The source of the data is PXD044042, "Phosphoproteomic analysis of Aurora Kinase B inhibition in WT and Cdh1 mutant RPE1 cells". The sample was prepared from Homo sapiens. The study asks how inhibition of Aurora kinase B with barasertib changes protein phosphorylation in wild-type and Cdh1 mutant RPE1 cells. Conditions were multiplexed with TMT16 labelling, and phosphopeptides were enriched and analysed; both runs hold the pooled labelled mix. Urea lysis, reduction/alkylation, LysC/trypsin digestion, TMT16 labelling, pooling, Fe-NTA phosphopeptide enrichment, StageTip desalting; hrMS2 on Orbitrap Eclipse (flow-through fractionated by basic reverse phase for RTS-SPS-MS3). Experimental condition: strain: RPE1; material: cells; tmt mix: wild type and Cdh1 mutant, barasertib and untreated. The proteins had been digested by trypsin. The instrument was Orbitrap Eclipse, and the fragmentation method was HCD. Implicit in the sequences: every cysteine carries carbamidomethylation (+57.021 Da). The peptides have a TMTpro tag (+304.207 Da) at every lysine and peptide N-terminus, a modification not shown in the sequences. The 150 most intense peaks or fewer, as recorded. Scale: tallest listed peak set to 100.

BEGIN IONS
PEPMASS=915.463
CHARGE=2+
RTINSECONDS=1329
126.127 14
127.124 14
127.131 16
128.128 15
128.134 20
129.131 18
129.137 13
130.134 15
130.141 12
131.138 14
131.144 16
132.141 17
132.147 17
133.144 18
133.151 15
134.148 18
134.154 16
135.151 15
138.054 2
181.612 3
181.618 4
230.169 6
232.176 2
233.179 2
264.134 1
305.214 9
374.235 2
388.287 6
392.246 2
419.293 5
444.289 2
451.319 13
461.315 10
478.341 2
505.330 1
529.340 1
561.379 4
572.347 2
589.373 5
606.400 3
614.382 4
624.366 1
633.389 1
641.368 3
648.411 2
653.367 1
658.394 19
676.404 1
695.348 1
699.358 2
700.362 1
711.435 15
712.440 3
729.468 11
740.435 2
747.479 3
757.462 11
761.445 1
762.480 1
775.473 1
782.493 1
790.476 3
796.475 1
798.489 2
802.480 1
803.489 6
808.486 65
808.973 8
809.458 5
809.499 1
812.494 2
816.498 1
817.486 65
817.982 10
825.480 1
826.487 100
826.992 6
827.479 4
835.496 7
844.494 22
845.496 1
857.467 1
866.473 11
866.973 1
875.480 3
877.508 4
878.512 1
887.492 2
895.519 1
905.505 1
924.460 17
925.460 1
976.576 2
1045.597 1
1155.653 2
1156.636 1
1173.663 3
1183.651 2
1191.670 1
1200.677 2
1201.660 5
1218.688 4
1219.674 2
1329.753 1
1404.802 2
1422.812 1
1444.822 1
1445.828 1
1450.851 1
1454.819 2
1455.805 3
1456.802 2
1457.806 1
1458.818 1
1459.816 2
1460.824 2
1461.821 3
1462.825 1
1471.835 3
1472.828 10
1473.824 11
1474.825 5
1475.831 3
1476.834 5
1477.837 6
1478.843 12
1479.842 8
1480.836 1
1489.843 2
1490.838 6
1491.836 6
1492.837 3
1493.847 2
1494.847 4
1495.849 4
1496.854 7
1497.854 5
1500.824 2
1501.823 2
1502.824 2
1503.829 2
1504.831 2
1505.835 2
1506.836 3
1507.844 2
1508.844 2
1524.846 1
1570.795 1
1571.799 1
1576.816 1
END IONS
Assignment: RQS(ph)VS(ph)PPYK
Confidence: 99%
Competing matches: none found
Monoisotopic mass: 1828.9135 Da; Share of listed intensity explained: 49%; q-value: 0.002; Source protein: Cyclin-dependent kinase 12 (CDK12, Q9NYV4); Residues whose order the peaks leave open: S3-S5
Fragment assignments:
451.319	y1
614.382	y2
711.435	y3
808.486	y4
461.315	b1
589.373	b2
790.476	y4-H2O
877.508	y5-H3PO4
976.576	y6-H3PO4
572.347	b2-NH3
658.394	b3-H3PO4
757.462	b4-H3PO4
924.460	b5-H3PO4
561.379	a2
866.473	prec-H3PO4 2+
305.214	tag ion
126.127	reporter ion
127.124	reporter ion
127.131	reporter ion
128.128	reporter ion
128.134	reporter ion
129.131	reporter ion
129.137	reporter ion
130.134	reporter ion
130.141	reporter ion
131.138	reporter ion
131.144	reporter ion
132.141	reporter ion
132.147	reporter ion
133.144	reporter ion
133.151	reporter ion
134.148	reporter ion
134.154	reporter ion
135.151	reporter ion
712.440	y3 iso1
866.973	prec-H3PO4 2+ iso1
878.512	y5-H3PO4 iso1
925.460	b5-H3PO4 iso1